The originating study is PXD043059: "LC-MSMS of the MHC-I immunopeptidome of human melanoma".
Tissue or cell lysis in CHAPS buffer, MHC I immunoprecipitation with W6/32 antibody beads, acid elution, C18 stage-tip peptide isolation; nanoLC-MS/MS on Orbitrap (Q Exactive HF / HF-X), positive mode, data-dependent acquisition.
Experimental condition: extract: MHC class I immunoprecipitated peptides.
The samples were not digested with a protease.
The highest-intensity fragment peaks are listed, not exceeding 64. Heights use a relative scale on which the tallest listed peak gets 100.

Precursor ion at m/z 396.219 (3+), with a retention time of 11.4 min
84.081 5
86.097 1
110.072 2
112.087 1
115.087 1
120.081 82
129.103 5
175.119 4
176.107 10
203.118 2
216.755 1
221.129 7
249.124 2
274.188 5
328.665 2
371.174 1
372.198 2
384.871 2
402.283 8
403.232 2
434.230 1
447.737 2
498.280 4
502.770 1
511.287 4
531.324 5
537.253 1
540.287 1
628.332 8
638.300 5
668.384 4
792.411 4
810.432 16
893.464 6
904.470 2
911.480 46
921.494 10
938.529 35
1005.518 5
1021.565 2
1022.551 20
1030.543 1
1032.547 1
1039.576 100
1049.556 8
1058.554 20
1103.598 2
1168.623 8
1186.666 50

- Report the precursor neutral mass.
  The neutral mass is 1185.635 Da, from (m/z − 1.00728) × 3.

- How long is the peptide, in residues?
  9 amino acid residues.

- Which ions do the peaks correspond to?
  402.283 = y3 +VRK | 531.324 = y4 +E | 668.384 = y5 +H | 938.529 = y7 +NR | 1039.576 = y8 +T | 249.124 = b2 +FT | 328.665 = b5 2+ +NRH | 129.103 = y1-H2O | 921.494 = y7-NH3 | 1021.565 = y8-H2O | 1022.551 = y8-NH3 | 511.287 = y8-H2O 2+ | 221.129 = a2 | 372.198 = int(TNR) | 537.253 = int(NRHE) | 84.081 = imm(K-NH3) | 110.072 = imm(H) | 112.087 = imm(R-NH3) | 120.081 = imm(F)

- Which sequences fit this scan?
  FTNRHEVRK (confidence 99%)

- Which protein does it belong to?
  Low-density lipoprotein receptor (LDLR, P01130), residues 403 to 411.

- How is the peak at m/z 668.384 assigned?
  m/z 668.384 is due to y5, that is, the last 5 residues (HEVRK), charge 1+.

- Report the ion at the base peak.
  Assignment for m/z 1039.576: y8, i.e. the last 8 residues (TNRHEVRK), charge 1+.

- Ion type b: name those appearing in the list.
  b2 and b5.